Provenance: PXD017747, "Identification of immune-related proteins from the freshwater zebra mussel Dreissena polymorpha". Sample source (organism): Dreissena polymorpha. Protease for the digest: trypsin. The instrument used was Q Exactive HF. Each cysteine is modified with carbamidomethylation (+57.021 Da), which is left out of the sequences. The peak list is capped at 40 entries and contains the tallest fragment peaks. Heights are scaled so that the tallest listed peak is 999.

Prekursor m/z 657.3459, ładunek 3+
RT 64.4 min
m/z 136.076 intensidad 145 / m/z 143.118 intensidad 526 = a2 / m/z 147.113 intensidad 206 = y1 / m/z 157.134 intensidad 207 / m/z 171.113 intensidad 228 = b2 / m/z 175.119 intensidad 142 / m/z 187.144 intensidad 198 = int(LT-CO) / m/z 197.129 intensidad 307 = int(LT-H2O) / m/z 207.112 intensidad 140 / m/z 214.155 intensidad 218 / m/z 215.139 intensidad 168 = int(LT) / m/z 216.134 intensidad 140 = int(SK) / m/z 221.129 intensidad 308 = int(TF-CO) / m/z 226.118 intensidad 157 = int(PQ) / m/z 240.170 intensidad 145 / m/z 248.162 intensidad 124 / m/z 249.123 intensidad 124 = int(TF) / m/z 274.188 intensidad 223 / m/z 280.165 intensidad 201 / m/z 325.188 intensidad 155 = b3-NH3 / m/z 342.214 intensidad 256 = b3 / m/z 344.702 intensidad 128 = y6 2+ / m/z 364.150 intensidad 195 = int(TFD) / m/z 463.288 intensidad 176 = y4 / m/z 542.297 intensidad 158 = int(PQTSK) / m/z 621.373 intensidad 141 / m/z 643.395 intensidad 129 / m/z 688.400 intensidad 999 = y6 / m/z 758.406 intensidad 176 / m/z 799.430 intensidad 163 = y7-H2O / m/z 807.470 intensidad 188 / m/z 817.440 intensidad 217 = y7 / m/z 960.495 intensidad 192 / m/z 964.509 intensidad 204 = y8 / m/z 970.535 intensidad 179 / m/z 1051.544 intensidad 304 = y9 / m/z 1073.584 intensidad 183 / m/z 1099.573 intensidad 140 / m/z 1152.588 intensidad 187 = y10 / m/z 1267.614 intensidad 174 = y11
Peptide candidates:
- GLK(+43.01)LTFDTSFEPQTSKK	90%
Modified residues: carbamylation on K3 | Molecular formula: C88H140N22O29 | Monoisotopic mass: 1969.0157 Da | Precursor mass error: +0.1 ppm | Explained intensity: 66% | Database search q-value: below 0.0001 | Source protein: Voltage-dependent anion-selective channel protein 2 (DPMN_181893, A0A9D4DEK2) | Species: Dreissena polymorpha | Precursor neutral mass: 1969.016 Da